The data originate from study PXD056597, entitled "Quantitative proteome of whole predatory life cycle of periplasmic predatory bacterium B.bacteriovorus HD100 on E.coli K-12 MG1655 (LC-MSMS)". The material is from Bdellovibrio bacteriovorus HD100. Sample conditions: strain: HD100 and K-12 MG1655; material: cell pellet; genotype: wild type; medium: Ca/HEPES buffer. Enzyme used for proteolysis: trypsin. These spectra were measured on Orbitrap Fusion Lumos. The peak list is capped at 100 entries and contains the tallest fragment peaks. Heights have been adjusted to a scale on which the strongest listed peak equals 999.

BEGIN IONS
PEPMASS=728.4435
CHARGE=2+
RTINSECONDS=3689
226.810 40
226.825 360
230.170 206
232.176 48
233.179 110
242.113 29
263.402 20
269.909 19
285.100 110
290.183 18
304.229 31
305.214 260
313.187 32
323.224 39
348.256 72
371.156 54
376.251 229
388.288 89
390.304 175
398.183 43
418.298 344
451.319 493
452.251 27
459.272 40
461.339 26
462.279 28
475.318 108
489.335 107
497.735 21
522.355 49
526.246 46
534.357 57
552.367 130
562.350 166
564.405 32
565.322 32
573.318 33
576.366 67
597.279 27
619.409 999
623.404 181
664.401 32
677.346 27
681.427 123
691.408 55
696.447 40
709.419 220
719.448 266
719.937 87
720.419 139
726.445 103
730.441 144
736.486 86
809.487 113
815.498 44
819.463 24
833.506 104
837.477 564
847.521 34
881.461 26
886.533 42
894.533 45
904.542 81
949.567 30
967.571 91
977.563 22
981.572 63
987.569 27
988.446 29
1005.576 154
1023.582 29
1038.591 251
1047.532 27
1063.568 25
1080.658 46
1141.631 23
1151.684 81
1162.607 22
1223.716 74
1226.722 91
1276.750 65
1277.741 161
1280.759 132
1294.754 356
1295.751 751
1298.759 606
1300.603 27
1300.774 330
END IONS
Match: [TMTpro]-IGSFQPAK[TMTpro]
Chance of being right: 0.99
PTMs: a TMTpro tag on the N-terminus and a TMTpro tag on K8 | Formula: C55[13C]14H112N12[15N]4O17 | Monoisotopic mass: 1454.8742 Da | Share of listed intensity explained: 41% | Backbone bonds with an ion: 7 of 7 | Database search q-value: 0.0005 | Precursor neutral mass: 1454.872 Da
What each peak is:
451.319: y1 +K[TMTpro]
522.355: y2 +A
619.409: y3 +P
894.533: y5 +FQ
981.572: y6 +S
1038.591: y7 +G
418.298: b1 +[TMTpro]-I
475.318: b2 +G
562.350: b3 +S
709.419: b4 +F
837.477: b5 +Q
1005.576: b7 +PA
730.441: y4-NH3
691.408: b4-H2O
819.463: b5-H2O
390.304: a1
534.357: a3
681.427: a4
809.487: a5
719.937: p-NH3(2+)
305.214: tag ion